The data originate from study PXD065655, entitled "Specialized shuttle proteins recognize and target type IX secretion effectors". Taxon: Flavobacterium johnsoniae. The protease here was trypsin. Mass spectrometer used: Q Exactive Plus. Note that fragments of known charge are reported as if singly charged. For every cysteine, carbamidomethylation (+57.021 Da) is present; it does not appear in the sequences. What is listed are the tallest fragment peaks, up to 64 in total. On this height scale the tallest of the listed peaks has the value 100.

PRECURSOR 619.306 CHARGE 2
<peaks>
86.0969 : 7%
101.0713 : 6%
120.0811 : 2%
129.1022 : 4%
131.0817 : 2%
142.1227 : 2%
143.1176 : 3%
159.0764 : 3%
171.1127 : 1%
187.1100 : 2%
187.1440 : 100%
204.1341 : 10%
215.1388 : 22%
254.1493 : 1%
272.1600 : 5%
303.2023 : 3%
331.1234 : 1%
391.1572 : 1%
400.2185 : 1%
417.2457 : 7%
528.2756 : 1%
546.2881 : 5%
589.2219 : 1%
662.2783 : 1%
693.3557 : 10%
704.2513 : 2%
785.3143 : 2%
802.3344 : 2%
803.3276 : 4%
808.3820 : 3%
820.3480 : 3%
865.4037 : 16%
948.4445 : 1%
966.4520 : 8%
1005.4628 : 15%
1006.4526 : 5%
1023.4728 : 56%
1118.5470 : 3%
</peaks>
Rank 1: no confident match
Measured neutral mass: 1236.597 Da